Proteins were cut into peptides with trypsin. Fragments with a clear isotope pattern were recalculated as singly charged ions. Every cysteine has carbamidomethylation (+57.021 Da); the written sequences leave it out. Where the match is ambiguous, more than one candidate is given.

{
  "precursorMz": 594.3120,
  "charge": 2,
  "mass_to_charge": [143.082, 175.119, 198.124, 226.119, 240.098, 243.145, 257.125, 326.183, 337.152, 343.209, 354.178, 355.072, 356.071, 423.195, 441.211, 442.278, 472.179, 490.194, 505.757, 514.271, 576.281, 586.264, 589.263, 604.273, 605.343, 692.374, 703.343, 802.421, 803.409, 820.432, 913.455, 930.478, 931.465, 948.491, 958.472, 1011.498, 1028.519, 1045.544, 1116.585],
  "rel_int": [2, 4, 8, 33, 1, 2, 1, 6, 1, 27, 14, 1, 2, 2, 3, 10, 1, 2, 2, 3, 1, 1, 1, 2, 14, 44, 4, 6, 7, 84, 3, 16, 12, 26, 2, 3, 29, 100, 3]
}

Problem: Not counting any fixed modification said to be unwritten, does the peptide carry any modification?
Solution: No modification to report.

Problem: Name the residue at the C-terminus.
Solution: R (arginine).

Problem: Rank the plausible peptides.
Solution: AAPQQSYVPAR (99%)

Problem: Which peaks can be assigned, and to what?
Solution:
- 175.12: y1
- 343.21: y3
- 442.28: y4
- 605.34: y5
- 692.37: y6
- 820.43: y7
- 948.49: y8
- 1045.54: y9
- 1116.59: y10
- 143.08: b2
- 326.18: y3-NH3
- 802.42: y7-H2O
- 803.41: y7-NH3
- 930.48: y8-H2O
- 931.47: y8-NH3
- 1028.52: y9-NH3
- 514.27: y9-H2O^2
- 198.12: internal-PQ-CO
- 226.12: internal-PQ
- 257.13: internal-QQ
- 354.18: internal-PQQ
- 441.21: internal-PQQS
- 604.27: internal-PQQSY
- 703.34: internal-PQQSYV

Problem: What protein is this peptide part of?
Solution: Coiled-coil-helix-coiled-coil-helix domain-containing protein 2 (LOC113498651, A0A7E5W1N9, Trichoplusia ni), residues 18 to 28.

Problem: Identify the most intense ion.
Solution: m/z 1045.544 = y9; the last 9 residues (PQQSYVPAR), charge 1+.

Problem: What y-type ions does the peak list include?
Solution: y1, y3, y4, y5, y6, y7, y8, y9 and y10.

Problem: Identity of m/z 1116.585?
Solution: For m/z 1116.585, the assignment is y10: the last 10 residues (APQQSYVPAR), charge 1+.